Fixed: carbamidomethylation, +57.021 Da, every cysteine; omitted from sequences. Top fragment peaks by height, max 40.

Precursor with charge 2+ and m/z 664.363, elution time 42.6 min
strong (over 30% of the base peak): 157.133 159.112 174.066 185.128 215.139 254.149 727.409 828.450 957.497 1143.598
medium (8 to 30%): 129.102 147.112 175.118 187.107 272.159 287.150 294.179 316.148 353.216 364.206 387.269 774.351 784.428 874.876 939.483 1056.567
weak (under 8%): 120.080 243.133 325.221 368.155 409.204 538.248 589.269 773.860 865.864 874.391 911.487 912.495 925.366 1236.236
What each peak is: 157.13 is a2, 159.11 is SV-CO internal, 175.12 is y1, 185.13 is b2, 187.11 is SV internal, 254.15 is b3-H2O, 272.16 is b3, 316.15 is SVE internal, 353.22 is b4-H2O, 364.21 is y6++, 387.27 is y3, 727.41 is y6, 828.45 is y7, 939.48 is y8-H2O, 957.50 is y8, 1056.57 is y9, 1143.60 is y10
Proposed peptides:
* AISVETPQDVLR - secure
Modifications: none; Molecular formula: C57H98N16O20; Theoretical neutral mass: 1326.7143 Da; Bond coverage: 7 of 11; Measured neutral mass: 1326.711 Da; Order taken from the database: A1-I2, P7-D9, V10-L11

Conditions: Sample source (organism): Homo sapiens. Peptides were fragmented with HCD.